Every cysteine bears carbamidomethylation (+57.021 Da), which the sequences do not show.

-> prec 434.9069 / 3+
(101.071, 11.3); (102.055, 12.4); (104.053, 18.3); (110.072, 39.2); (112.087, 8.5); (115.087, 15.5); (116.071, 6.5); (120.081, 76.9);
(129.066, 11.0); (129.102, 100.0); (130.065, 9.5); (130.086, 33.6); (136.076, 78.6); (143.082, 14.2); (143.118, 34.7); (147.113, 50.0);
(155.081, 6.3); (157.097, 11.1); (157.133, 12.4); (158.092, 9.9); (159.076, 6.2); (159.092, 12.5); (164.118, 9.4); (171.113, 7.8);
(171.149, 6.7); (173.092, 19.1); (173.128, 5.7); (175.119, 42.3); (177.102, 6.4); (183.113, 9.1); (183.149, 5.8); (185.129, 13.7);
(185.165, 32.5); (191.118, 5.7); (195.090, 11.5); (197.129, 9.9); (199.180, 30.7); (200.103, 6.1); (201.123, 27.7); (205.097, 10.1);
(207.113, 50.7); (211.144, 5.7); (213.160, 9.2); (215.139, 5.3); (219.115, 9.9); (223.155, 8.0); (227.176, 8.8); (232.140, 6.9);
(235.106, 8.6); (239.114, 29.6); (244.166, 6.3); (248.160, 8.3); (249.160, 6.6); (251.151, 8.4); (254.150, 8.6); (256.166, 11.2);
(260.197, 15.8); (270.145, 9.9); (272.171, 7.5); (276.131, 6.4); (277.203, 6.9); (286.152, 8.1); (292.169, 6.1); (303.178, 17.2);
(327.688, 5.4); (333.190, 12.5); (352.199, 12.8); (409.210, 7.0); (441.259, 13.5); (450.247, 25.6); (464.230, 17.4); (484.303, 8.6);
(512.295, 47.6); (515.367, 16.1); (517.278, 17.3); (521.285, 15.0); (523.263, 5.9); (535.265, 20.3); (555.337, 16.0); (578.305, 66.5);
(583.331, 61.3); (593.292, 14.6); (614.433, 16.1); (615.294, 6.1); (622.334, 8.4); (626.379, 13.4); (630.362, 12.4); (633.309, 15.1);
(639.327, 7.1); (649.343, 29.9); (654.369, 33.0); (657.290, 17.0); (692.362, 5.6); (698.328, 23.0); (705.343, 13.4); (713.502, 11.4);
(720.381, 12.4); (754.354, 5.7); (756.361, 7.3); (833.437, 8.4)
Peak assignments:
120.081	immonium F
578.305	y6
583.331	b7
512.295	b6
175.119	y1
654.369	b8
649.343	y7
450.247	y4
303.178	y3
555.337	a7
521.285	y5
441.259	b5
626.379	a8
720.381	y8
158.092	y1-NH3
484.303	a6
112.087	immonium R-NH3
286.152	y3-NH3
232.140	y2
177.102	b4-NH3^2+
200.103	internal AAG
292.169	b7^2+
327.688	b8^2+
Candidate: RAAAAAAAAGAFAGR
Confidence in the match: 0.99
PTMs: none
Elemental formula: C55H91N21O16
Calculated monoisotopic mass: 1301.6953 Da
Explained intensity: 31%
Cleavages seen: 10 of 14
Taxon: Homo sapiens
Precursor neutral mass: 1301.699 Da

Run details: The material is from Homo sapiens. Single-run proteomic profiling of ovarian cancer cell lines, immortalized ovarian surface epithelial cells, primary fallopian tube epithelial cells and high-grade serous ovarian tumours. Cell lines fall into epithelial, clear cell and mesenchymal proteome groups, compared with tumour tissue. Sample details: material: cell line; strain: OVCAR5. The digest was prepared with trypsin. Fragmentation: HCD.